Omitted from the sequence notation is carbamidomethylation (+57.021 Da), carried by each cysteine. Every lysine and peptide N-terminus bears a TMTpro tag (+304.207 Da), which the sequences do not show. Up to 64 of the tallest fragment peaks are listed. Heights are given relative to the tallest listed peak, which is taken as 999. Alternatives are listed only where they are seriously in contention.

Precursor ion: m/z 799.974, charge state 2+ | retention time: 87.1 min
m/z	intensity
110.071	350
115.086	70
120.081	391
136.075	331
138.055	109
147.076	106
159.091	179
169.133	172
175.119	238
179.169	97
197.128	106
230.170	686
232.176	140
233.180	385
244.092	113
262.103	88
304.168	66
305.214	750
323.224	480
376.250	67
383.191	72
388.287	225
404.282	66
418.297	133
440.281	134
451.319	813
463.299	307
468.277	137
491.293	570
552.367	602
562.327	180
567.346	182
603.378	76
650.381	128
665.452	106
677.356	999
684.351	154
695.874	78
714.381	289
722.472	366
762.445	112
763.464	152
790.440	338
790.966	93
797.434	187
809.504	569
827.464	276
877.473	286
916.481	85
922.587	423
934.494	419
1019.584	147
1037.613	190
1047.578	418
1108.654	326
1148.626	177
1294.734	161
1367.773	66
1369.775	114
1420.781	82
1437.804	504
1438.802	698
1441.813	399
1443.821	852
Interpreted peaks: {"451.319": "y1 +K", "552.367": "y2 +T", "665.452": "y3 +I", "722.472": "y4 +G", "809.504": "y5 +S", "922.587": "y6 +L", "1037.613": "y7 +D", "1108.654": "y8 +A", "491.293": "b1 +W", "562.327": "b2 +A", "677.356": "b3 +D", "790.440": "b4 +L", "877.473": "b5 +S", "934.494": "b6 +G", "1047.578": "b7 +I", "1148.626": "b8 +T", "916.481": "b6-H2O", "463.299": "a1", "762.445": "a4", "1019.584": "a7", "790.966": "precursor-H2O(2+)", "159.091": "immonium W", "305.214": "intact tag"}
Peptide: WADLSGITK
Probability correct: 99%
Modifications: only the fixed ones; Elemental formula: C61[13C]14H121N13[15N]4O20; Calculated monoisotopic mass: 1597.9325 Da; Bond coverage: 8 of 8; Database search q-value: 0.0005; Source protein: Kallistatin (SERPINA4, P29622); Location: 345-353; Order not shown by the fragments: none

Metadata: Sample from Homo sapiens. The protease used was trypsin. Recorded with HCD fragmentation (instrument: Orbitrap Exploris 480).